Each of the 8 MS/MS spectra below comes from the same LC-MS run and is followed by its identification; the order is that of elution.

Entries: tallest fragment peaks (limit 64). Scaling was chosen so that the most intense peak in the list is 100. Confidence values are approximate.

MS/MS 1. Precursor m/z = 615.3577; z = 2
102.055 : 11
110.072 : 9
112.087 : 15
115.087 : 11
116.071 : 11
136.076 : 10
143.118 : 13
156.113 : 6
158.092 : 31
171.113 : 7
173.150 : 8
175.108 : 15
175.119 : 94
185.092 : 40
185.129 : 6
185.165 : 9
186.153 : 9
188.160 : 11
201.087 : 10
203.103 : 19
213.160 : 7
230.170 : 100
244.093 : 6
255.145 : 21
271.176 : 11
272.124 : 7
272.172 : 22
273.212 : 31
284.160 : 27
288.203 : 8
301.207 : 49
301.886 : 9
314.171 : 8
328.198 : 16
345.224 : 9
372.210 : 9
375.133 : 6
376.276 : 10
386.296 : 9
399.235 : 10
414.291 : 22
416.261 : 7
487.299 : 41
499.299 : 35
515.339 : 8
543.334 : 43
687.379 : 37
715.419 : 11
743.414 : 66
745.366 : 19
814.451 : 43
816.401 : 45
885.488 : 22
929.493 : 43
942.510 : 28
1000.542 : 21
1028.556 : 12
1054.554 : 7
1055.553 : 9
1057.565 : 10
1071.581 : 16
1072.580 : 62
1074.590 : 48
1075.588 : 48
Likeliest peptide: [+229.1629]-ALEAEAAGLR - 99%
Modifications: a TMT 6/10/11-plex tag on the N-terminus; Elemental formula: C50[13C]4H93N14[15N]O17; Order not fixed by the main ion series: A4-E5
Annotation: 175.119 is y1 | 288.203 is y2 | 345.224 is y3 | 416.261 is y4 | 487.299 is y5 | 687.379 is y7 | 301.207 is b1 | 414.291 is b2 | 543.334 is b3 | 743.414 is b5 | 814.451 is b6 | 885.488 is b7 | 942.510 is b8 | 158.092 is y1-NH3 | 271.176 is y2-NH3 | 328.198 is y3-NH3 | 399.235 is y4-NH3 | 273.212 is a1 | 386.296 is a2 | 515.339 is a3 | 715.419 is a5 | 143.118 is int. GL-CO | 171.113 is int. GL | 201.087 is int. EA | 272.124 is int. AEA | 314.171 is int. LEA | 102.055 is Imm-E | 112.087 is Imm-R-NH3 | 230.170 is tag ion

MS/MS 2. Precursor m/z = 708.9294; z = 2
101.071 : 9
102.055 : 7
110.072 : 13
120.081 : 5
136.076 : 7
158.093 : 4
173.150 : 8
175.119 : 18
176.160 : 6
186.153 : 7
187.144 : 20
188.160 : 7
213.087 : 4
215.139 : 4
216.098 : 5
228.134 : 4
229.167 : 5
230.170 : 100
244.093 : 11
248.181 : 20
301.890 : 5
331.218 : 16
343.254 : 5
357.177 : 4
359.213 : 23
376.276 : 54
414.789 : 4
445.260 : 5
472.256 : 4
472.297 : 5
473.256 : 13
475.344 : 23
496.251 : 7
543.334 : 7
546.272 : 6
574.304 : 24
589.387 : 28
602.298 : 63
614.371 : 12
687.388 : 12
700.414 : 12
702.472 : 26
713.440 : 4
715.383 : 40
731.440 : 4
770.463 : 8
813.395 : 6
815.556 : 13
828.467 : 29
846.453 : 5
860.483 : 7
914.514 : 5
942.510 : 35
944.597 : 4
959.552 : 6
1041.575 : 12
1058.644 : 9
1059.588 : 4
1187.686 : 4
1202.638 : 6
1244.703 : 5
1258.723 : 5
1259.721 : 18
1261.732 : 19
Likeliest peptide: [+229.1629]-ENEILNVK[+229.1629] - 99%
Modifications: a TMT 6/10/11-plex tag on the N-terminus and a TMT 6/10/11-plex tag on K8; Elemental formula: C57[13C]8H111N13[15N]2O19; Order not fixed by the main ion series: none
Annotation: 376.276 is y1 | 475.344 is y2 | 589.387 is y3 | 702.472 is y4 | 815.556 is y5 | 944.597 is y6 | 1058.644 is y7 | 359.213 is b1 | 473.256 is b2 | 602.298 is b3 | 715.383 is b4 | 828.467 is b5 | 942.510 is b6 | 1041.575 is b7 | 331.218 is a1 | 445.260 is a2 | 574.304 is a3 | 687.388 is a4 | 914.514 is a6 | 700.414 is precursor-NH3²⁺ | 216.098 is int. NE-CO | 228.134 is int. LN | 244.093 is int. NE | 357.177 is int. NEI | 102.055 is Imm-E | 230.170 is tag ion

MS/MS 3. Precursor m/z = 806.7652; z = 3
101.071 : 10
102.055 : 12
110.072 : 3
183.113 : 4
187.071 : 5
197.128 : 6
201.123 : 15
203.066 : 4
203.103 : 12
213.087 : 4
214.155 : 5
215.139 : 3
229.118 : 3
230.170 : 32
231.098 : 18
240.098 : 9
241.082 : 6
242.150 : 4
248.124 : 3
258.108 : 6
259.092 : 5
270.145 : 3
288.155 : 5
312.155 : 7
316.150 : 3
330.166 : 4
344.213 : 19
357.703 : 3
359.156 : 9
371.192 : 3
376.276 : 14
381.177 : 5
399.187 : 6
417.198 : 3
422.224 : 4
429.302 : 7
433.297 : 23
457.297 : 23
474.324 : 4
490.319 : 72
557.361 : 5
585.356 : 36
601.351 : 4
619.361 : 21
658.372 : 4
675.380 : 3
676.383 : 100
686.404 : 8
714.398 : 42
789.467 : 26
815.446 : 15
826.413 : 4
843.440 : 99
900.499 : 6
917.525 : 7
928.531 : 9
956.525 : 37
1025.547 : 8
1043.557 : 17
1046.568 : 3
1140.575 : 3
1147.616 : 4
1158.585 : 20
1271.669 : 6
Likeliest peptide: [+229.1629]-NLQEEISDLTEQLGEGGK[+229.1629] - 99%
Modifications: a TMT 6/10/11-plex tag on the N-terminus and a TMT 6/10/11-plex tag on K18; Elemental formula: C97[13C]8H174N24[15N]2O38; Order not fixed by the main ion series: none
Annotation: 376.276 is y1 | 433.297 is y2 | 490.319 is y3 | 619.361 is y4 | 676.383 is y5 | 789.467 is y6 | 917.525 is y7 | 1046.568 is y8 | 1147.616 is y9 | 344.213 is b1 | 457.297 is b2 | 585.356 is b3 | 714.398 is b4 | 843.440 is b5 | 956.525 is b6 | 1043.557 is b7 | 1158.585 is b8 | 1271.669 is b9 | 601.351 is y4-H2O | 658.372 is y5-H2O | 900.499 is y7-NH3 | 826.413 is b5-NH3 | 1025.547 is b7-H2O | 1140.575 is b8-H2O | 429.302 is a2 | 557.361 is a3 | 686.404 is a4 | 815.446 is a5 | 928.531 is a6 | 183.113 is int. IS-H2O | 187.071 is int. GE | 197.128 is int. LT-H2O | 201.123 is int. IS | 203.066 is int. SD | 203.103 is int. TE-CO | 213.087 is int. TE-H2O | 214.155 is int. LQ-CO | 215.139 is int. LT | 229.118 is int. DL | 231.098 is int. TE | 240.098 is int. QE-H2O | 241.082 is int. EE-H2O | 242.150 is int. LQ | 258.108 is int. QE | 259.092 is int. EE | 312.155 is int. EIS-H2O | 316.150 is int. ISD | 330.166 is int. EIS | 359.156 is int. TEQ | 371.192 is int. LQE | 417.198 is int. SDLT | 101.071 is Imm-Q | 102.055 is Imm-E | 230.170 is tag ion

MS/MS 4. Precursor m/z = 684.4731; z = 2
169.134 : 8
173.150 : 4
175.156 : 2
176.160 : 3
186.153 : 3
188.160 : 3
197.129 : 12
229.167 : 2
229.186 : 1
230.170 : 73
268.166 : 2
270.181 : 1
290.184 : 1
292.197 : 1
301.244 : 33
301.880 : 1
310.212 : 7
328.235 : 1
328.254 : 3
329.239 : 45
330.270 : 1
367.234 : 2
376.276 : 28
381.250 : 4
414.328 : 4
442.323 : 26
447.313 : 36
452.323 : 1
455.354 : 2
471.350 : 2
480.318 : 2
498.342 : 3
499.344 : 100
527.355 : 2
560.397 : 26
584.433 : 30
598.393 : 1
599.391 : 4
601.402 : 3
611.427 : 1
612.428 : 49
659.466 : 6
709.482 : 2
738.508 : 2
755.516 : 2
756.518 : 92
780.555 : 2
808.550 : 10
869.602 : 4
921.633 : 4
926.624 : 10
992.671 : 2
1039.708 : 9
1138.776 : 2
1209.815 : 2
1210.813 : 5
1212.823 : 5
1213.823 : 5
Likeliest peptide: [+229.1629]-VLGIPVIAK[+229.1629] - 99%
Modifications: a TMT 6/10/11-plex tag on the N-terminus and a TMT 6/10/11-plex tag on K9; Elemental formula: C60[13C]8H120N12[15N]2O14; Order not fixed by the main ion series: none
Annotation: 376.276 is y1 | 447.313 is y2 | 560.397 is y3 | 659.466 is y4 | 756.518 is y5 | 869.602 is y6 | 926.624 is y7 | 1039.708 is y8 | 329.239 is b1 | 442.323 is b2 | 499.344 is b3 | 612.428 is b4 | 709.482 is b5 | 808.550 is b6 | 921.633 is b7 | 992.671 is b8 | 301.244 is a1 | 414.328 is a2 | 471.350 is a3 | 584.433 is a4 | 780.555 is a6 | 169.134 is int. PV-CO | 197.129 is int. PV | 268.166 is int. GIP | 310.212 is int. IPV | 367.234 is int. GIPV | 381.250 is int. LGIP | 230.170 is tag ion

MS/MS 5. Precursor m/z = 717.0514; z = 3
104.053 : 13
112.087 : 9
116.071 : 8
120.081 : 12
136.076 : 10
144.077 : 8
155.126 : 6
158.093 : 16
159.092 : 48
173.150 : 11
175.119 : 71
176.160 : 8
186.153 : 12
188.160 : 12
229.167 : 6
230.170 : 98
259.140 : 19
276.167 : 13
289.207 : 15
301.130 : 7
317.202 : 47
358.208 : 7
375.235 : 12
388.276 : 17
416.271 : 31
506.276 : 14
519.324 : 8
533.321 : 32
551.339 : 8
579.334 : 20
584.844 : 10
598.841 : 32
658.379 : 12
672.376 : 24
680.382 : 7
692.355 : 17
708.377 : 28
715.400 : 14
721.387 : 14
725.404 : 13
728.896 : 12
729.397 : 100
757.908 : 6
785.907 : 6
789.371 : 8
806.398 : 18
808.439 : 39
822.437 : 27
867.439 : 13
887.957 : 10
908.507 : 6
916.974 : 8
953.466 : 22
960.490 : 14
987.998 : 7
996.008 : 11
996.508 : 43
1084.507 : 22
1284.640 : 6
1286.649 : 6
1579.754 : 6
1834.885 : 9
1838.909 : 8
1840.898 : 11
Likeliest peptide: [+229.1629]-SVYEK[+229.1629]MFNWMVTR - 99%
Modifications: a TMT 6/10/11-plex tag on the N-terminus and a TMT 6/10/11-plex tag on K5; Elemental formula: C93[13C]8H155N21[15N]2O24S2; Order not fixed by the main ion series: none
Annotation: 175.119 is y1 | 276.167 is y2 | 375.235 is y3 | 506.276 is y4 | 692.355 is y5 | 806.398 is y6 | 953.466 is y7 | 1084.507 is y8 | 721.387 is y9²⁺ | 785.907 is y10²⁺ | 867.439 is y11²⁺ | 916.974 is y12²⁺ | 317.202 is b1 | 416.271 is b2 | 579.334 is b3 | 708.377 is b4 | 533.321 is b5²⁺ | 598.841 is b6²⁺ | 672.376 is b7²⁺ | 729.397 is b8²⁺ | 822.437 is b9²⁺ | 887.957 is b10²⁺ | 158.093 is y1-NH3 | 259.140 is y2-NH3 | 358.208 is y3-NH3 | 789.371 is y6-NH3 | 289.207 is a1 | 388.276 is a2 | 551.339 is a3 | 680.382 is a4 | 301.130 is int. NW | 104.053 is Imm-M | 112.087 is Imm-R-NH3 | 120.081 is Imm-F | 136.076 is Imm-Y | 159.092 is Imm-W | 230.170 is tag ion

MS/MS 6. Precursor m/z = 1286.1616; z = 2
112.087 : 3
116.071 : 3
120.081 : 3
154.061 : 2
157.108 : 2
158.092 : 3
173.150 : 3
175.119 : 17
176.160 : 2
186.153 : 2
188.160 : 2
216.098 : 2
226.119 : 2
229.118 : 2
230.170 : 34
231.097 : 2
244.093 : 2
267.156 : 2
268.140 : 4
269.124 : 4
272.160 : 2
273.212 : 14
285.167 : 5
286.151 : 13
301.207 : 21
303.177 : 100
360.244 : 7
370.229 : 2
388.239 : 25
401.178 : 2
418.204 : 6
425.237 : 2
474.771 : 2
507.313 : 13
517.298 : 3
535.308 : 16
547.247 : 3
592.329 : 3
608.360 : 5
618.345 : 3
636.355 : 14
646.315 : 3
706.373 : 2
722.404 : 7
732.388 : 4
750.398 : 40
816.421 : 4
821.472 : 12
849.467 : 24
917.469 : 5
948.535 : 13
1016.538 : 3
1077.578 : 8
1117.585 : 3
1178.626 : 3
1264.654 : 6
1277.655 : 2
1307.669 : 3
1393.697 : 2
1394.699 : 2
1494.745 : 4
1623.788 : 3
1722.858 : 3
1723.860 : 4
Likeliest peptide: [+229.1629]-ASFTNVVETEFTVTGLVEDQR - 99%
Modifications: a TMT 6/10/11-plex tag on the N-terminus; Elemental formula: C110[13C]4H180N27[15N]O39; Order not fixed by the main ion series: G15-L16
Annotation: 175.119 is y1 | 303.177 is y2 | 418.204 is y3 | 547.247 is y4 | 646.315 is y5 | 816.421 is y7 | 917.469 is y8 | 1016.538 is y9 | 1117.585 is y10 | 1264.654 is y11 | 1393.697 is y12 | 1494.745 is y13 | 1623.788 is y14 | 1722.858 is y15 | 301.207 is b1 | 388.239 is b2 | 535.308 is b3 | 636.355 is b4 | 750.398 is b5 | 849.467 is b6 | 948.535 is b7 | 1077.578 is b8 | 1178.626 is b9 | 1307.669 is b10 | 157.108 is y1-H2O | 158.092 is y1-NH3 | 285.167 is y2-H2O | 286.151 is y2-NH3 | 401.178 is y3-NH3 | 370.229 is b2-H2O | 517.298 is b3-H2O | 618.345 is b4-H2O | 732.388 is b5-H2O | 273.212 is a1 | 360.244 is a2 | 507.313 is a3 | 608.360 is a4 | 722.404 is a5 | 821.472 is a6 | 1277.655 is precursor-NH3²⁺ | 216.098 is int. TN | 229.118 is int. VE | 231.097 is int. ET | 244.093 is int. DQ | 272.160 is int. TGL | 112.087 is Imm-R-NH3 | 120.081 is Imm-F | 230.170 is tag ion | 1394.699 is y12+i | 1723.860 is y15+i

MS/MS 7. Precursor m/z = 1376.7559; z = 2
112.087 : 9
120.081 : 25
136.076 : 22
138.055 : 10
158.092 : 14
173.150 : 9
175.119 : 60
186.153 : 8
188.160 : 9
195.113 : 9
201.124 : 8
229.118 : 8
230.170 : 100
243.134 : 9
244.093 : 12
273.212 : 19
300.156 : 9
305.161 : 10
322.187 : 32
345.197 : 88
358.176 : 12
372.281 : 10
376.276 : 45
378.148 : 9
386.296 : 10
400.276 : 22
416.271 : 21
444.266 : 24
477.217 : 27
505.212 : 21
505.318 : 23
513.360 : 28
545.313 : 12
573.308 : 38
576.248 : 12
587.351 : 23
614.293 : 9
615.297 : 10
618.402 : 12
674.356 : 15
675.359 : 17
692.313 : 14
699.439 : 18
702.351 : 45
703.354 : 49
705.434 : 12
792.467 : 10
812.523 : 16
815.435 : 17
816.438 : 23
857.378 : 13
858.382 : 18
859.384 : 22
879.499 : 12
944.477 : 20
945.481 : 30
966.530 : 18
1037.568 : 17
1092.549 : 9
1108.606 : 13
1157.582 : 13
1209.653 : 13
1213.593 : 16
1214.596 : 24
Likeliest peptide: [+229.1629]-GLLWLLEEEALVPGATEDALLDR - 90%
Modifications: a TMT 6/10/11-plex tag on the N-terminus; Elemental formula: C122[13C]4H203N28[15N]O39; Order not fixed by the main ion series: G1-L2, L6-V12, P13-D18, A19-D22
Annotation: 175.119 is y1 | 587.351 is y5 | 1157.582 is y11 | 400.276 is b2 | 513.360 is b3 | 699.439 is b4 | 812.523 is b5 | 158.092 is y1-NH3 | 372.281 is a2 | 112.087 is Imm-R-NH3 | 230.170 is tag ion

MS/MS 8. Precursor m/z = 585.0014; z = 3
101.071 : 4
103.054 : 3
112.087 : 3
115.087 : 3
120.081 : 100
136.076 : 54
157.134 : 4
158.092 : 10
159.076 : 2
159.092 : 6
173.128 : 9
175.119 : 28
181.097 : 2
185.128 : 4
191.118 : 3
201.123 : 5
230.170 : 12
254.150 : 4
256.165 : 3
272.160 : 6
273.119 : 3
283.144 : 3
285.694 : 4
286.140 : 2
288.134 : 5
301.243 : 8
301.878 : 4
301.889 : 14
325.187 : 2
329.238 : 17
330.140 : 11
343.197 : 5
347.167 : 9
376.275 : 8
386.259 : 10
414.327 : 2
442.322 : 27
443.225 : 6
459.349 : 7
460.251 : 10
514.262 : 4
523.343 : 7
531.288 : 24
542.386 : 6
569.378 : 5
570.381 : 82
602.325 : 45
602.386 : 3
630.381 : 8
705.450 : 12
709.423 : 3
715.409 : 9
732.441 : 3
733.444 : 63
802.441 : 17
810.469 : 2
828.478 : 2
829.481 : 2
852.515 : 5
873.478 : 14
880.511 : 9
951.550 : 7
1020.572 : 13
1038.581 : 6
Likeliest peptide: [+229.1629]-VIQYFASIAAIGDR - 99%
Modifications: a TMT 6/10/11-plex tag on the N-terminus; Elemental formula: C78[13C]4H130N19[15N]O22; Order not fixed by the main ion series: G12-D13
Annotation: 175.119 is y1 | 347.167 is y3 | 460.251 is y4 | 531.288 is y5 | 602.325 is y6 | 715.409 is y7 | 802.441 is y8 | 873.478 is y9 | 329.238 is b1 | 442.322 is b2 | 570.381 is b3 | 733.444 is b4 | 880.511 is b5 | 951.550 is b6 | 1038.581 is b7 | 158.092 is y1-NH3 | 273.119 is y2-NH3 | 330.140 is y3-NH3 | 443.225 is y4-NH3 | 514.262 is y5-NH3 | 1020.572 is b7-H2O | 301.243 is a1 | 414.327 is a2 | 542.386 is a3 | 705.450 is a4 | 852.515 is a5 | 157.134 is int. IA-CO | 159.076 is int. AS | 173.128 is int. SI-CO | 185.128 is int. IA | 201.123 is int. SI | 254.150 is int. ASI-H2O | 256.165 is int. IAA | 272.160 is int. ASI | 286.140 is int. IGD | 343.197 is int. ASIA | 101.071 is Imm-Q | 112.087 is Imm-R-NH3 | 120.081 is Imm-F | 136.076 is Imm-Y | 230.170 is tag ion

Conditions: The sample originates from Mus musculus. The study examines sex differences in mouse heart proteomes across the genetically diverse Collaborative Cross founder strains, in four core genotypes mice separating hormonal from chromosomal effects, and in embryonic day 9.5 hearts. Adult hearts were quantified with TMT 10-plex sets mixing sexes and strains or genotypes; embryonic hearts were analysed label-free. Recorded for this sample: material: heart; mixed conditions: sexes and strains or genotypes in one TMT set; fraction: 3. The enzyme used for digestion was trypsin. Measured on Q Exactive HF (HCD).